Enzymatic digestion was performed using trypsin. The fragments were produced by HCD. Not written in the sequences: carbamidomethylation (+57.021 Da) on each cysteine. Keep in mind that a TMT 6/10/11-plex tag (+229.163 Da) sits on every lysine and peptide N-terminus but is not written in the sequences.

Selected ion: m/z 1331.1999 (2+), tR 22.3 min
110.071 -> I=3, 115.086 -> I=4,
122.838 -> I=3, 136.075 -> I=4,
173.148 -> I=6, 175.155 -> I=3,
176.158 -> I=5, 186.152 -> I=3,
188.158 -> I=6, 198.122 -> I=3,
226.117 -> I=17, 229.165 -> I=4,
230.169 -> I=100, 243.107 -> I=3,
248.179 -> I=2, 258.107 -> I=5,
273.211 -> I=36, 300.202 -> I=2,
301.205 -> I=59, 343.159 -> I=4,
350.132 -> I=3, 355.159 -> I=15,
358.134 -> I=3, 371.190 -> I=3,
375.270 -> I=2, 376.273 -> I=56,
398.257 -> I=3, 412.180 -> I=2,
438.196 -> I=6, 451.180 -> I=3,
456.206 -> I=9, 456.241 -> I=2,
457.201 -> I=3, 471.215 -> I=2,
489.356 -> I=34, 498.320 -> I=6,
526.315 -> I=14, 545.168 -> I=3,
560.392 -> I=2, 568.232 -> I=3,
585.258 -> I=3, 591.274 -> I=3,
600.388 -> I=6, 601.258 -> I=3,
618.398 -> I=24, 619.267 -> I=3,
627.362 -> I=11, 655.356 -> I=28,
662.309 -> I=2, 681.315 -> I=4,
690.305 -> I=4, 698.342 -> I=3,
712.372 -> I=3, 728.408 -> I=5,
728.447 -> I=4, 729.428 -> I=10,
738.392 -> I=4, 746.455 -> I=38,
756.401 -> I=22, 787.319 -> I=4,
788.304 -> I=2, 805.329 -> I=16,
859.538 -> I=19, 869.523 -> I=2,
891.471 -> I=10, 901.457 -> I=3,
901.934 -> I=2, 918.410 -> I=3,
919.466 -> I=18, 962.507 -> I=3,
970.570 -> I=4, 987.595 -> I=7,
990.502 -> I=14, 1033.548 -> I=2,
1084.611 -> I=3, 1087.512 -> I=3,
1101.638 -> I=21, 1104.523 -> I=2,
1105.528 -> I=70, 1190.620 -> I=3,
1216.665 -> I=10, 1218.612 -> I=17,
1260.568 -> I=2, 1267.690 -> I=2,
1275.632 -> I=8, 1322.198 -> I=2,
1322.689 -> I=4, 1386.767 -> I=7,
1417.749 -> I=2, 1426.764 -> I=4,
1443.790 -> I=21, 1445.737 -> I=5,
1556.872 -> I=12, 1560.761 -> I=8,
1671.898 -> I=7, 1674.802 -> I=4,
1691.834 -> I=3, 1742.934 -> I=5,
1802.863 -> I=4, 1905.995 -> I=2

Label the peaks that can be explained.
- 376.27: y1
- 489.36: y2
- 618.40: y3
- 746.46: y4
- 859.54: y5
- 987.60: y6
- 1101.64: y7
- 1216.67: y8
- 1386.77: y10
- 1443.79: y11
- 1556.87: y12
- 1671.90: y13
- 1742.93: y14
- 1906.00: y15
- 301.21: b1
- 398.26: b2
- 526.32: b3
- 655.36: b4
- 756.40: b5
- 919.47: b6
- 990.50: b7
- 1105.53: b8
- 1218.61: b9
- 1275.63: b10
- 1445.74: b12
- 1560.76: b13
- 1674.80: b14
- 1802.86: b15
- 600.39: y3-18
- 728.45: y4-18
- 729.43: y4-17
- 970.57: y6-17
- 1084.61: y7-17
- 1426.76: y11-17
- 738.39: b5-18
- 901.46: b6-18
- 1087.51: b8-18
- 273.21: a1
- 498.32: a3
- 627.36: a4
- 728.41: a5
- 891.47: a6
- 962.51: a7
- 1190.62: a9
- 1417.75: a12
- 1322.20: precursor-18^2
- 1322.69: precursor-17^2
- 198.12: internal PQ-28
- 226.12: internal PQ
- 243.11: internal NQ
- 258.11: internal QE
- 343.16: internal LDN
- 350.13: internal YAD
- 355.16: internal PQE
- 358.13: internal DNQ
- 371.19: internal IQE
- 451.18: internal TYAD
- 456.21: internal PQET
- 471.22: internal LDNQ
- 619.27: internal PQETY
- 690.31: internal PQETYA
- 136.08: immonium Y
- 230.17: cleaved tag

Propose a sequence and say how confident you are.
APQETYADIGGLDNQIQEIK (confidence 99%)

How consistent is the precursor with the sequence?
Referenced to the computed m/z of 1331.2104, the error is -7.9 ppm.

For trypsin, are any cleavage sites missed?
Missed sites: 0.